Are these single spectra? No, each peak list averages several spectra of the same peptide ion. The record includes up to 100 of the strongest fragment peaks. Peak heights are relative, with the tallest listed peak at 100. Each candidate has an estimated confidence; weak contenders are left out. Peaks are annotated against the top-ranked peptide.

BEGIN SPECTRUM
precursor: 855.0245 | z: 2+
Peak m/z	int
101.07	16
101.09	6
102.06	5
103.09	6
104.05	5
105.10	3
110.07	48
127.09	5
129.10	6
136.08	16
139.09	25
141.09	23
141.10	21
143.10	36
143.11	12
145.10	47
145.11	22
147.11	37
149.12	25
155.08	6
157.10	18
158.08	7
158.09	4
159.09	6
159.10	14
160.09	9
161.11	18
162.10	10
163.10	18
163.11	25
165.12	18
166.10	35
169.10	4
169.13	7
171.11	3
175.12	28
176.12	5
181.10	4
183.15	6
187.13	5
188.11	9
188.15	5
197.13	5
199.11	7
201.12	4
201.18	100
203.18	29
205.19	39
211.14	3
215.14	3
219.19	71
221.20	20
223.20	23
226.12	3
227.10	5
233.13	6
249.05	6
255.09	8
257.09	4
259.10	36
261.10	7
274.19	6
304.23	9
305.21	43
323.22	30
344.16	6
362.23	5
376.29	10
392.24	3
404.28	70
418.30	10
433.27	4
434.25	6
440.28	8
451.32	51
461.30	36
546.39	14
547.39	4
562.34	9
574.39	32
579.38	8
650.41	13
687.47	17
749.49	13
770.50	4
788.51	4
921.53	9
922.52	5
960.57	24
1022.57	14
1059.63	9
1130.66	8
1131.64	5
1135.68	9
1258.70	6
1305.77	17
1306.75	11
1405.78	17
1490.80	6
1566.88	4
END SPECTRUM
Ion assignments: 451.32 [y1 +K(itraq8)], 579.38 [y2 +Q], 650.41 [y3 +A], 749.49 [y4 +V], 921.53 [y6 +GD], 1022.57 [y7 +T], 1135.68 [y8 +L], 1305.77 [y10 +GL], 404.28 [b1 +(itraq8)-V], 461.30 [b2 +G], 574.39 [b3 +L], 687.47 [b4 +L], 788.51 [b5 +T], 960.57 [b7 +GD], 1059.63 [b8 +V], 1130.66 [b9 +A], 1258.70 [b10 +Q], 562.34 [y2-17], 770.50 [b5-18], 376.29 [a1], 546.39 [a3], 101.07 [immonium Q], 305.21 [tag ion], 547.39 [a3 M+1]
Candidate: (itraq8)-VGLLTGDVAQK(itraq8)
Confidence: confident
PTMs: an iTRAQ 8-plex tag on the N-terminus and an iTRAQ 8-plex tag on K11; Elemental formula: C62[13C]14H133N19[15N]2O22; Theoretical neutral mass: 1708.0344 Da; Matched intensity: 28%; From protein: ATP-dependent RNA helicase RhlB (rhlB, P0A8J8); Residues: 283-293

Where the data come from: Taxonomy: Escherichia coli. How were the ions fragmented? By HCD.